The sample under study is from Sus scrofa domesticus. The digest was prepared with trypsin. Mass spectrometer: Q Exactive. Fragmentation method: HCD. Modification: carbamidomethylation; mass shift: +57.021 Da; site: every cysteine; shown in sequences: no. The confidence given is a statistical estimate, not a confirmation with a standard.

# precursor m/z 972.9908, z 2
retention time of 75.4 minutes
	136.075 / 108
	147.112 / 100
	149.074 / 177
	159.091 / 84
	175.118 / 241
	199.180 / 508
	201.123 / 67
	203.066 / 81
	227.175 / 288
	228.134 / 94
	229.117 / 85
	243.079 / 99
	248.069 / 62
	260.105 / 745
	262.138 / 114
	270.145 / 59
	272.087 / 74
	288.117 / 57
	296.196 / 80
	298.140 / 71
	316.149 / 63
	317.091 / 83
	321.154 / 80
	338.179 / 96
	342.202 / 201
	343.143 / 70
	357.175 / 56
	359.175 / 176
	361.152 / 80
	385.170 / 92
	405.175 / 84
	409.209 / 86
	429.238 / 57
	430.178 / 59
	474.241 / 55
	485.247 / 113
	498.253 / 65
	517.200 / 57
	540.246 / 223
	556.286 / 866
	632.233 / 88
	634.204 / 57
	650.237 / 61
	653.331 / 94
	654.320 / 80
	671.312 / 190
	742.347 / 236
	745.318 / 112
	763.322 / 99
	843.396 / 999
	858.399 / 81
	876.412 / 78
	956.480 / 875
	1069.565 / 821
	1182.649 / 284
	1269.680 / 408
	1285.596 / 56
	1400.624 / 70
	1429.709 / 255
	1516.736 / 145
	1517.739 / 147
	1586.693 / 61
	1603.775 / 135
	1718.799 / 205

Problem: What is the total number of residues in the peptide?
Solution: Peptide length = 17 residues.

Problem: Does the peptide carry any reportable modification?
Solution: No, there is none to report.

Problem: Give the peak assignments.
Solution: 136.08 imm. Y; 175.12 y1; 199.18 a2; 201.12 SL internal; 203.07 DS internal; 227.18 b2; 229.12 LD internal; 248.07 SC internal; 288.12 TAD internal; 298.14 LDS-H2O internal; 316.15 LDS internal; 321.15 y2-NH3; 338.18 y2; 342.20 b3; 343.14 CSL-H2O internal; 361.15 CSL internal; 405.18 ADAF internal; 485.25 y3; 498.25 b5-H2O; 556.29 y4; 671.31 y5; 742.35 y6; 745.32 b7-H2O; 763.32 b7; 843.40 y7; 858.40 b8-H2O; 876.41 b8; 956.48 y8; 1069.57 y9; 1182.65 y10; 1269.68 y11; 1429.71 y12; 1516.74 y13; 1517.74 y13+i; 1603.78 y14; 1718.80 y15

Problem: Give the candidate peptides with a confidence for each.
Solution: ILDSSCSLLITADAFYR (confident)

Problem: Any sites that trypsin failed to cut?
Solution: Missed cleavages: none.

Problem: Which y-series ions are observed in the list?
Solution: y1, y2, y3, y4, y5, y6, y7, y8, y9, y10, y11, y12, y13, y14 and y15.